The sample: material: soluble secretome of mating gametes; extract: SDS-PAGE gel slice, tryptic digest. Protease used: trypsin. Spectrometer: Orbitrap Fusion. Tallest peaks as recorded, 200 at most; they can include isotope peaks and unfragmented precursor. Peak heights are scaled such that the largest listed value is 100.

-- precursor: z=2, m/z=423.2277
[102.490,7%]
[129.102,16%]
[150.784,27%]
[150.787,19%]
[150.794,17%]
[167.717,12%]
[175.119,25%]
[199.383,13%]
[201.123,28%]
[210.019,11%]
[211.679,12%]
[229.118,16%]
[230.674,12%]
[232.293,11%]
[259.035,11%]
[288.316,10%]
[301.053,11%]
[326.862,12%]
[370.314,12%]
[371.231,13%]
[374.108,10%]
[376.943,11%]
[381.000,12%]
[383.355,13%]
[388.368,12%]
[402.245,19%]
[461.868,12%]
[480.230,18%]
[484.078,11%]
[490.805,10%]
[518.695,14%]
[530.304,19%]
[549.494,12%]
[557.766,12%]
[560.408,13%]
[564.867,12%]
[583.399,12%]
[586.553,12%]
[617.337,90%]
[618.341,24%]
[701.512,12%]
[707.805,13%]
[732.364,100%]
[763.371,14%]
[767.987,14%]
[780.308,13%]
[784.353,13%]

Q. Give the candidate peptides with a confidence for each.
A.
* LDSQVQR (prob. 98%)

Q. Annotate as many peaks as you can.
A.
m/z 175.119: y1
m/z 201.123: a2
m/z 229.118: b2
m/z 402.245: y3
m/z 530.304: y4
m/z 617.337: y5
m/z 618.341: y5 13C
m/z 732.364: y6

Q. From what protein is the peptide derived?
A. cGMP-dependent protein kinase (CL-PK2, Q9FXQ0), residues 61 to 67; number of other genes with the same peptide: 1.

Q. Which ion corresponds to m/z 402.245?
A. mz=402.245; ion=y3; description=the last 3 residues (VQR), charge 1+

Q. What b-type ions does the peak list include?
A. b2.

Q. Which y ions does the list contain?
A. y1, y3, y4, y5 and y6.